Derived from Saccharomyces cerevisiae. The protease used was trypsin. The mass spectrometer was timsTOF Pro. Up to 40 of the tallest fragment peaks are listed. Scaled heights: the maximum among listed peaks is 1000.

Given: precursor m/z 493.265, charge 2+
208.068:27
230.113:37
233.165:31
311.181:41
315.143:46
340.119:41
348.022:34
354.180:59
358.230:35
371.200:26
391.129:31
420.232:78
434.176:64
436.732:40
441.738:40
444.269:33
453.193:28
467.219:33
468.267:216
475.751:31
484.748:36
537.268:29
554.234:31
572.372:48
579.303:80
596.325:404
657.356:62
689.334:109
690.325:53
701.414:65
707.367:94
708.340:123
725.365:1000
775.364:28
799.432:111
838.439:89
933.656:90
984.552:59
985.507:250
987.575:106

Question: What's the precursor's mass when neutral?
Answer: By the relation M = (m/z − 1.00728) × 2, M is 984.515 Da.

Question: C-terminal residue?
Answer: Arginine, R.

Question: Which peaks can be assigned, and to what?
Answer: 468.27 y4; 596.33 y5 +Q; 725.37 y6 +E; 838.44 y7 +I; 579.30 y5-NH3; 707.37 y6-H2O; 708.34 y6-NH3; 354.18 y6-H2O(2+); 233.17 a2; 484.75 p-NH3(2+)

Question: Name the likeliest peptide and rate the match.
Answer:
1. FIEQGHVR - secure, 99%